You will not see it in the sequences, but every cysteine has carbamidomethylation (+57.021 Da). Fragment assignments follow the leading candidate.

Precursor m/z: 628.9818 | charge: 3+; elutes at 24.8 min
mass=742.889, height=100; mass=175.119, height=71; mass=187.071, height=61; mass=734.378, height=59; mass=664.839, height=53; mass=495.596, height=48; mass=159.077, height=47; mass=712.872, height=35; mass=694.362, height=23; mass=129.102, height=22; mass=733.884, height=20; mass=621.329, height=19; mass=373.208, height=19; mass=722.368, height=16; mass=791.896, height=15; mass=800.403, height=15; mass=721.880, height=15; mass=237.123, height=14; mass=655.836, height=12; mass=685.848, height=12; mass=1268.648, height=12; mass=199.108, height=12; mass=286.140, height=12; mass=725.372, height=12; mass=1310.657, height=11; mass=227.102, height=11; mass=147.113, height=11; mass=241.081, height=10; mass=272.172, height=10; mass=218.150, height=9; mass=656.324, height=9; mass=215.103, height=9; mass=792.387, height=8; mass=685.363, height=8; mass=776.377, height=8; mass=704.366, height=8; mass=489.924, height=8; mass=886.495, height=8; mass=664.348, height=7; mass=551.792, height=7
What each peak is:
mz,ion
175.119,y1
694.362,y11 2+
742.889,y12 2+
800.403,y13 2+
187.071,b2
286.140,b3
621.329,y10-NH3 2+
685.363,y11-H2O 2+
685.848,y11-NH3 2+
733.884,y12-H2O 2+
734.378,y12-NH3 2+
791.896,y13-NH3 2+
159.077,a2
199.108,internal PE-CO
215.103,internal VD
227.102,internal PE
Proposed peptide: DAVDPESTQRPNPFRR
Match confidence: 0.90
PTMs: none
Precursor error: -0.1 ppm
Intensity explained: 57%
Cleavages seen: 5 of 15
Precursor neutral mass: 1883.924 Da
Residues whose order the peaks leave open: D1-A2, E6-R15

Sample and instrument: The sample: run type: standard. Ion dissociation was performed by HCD. These are synthetic peptides, not a digest.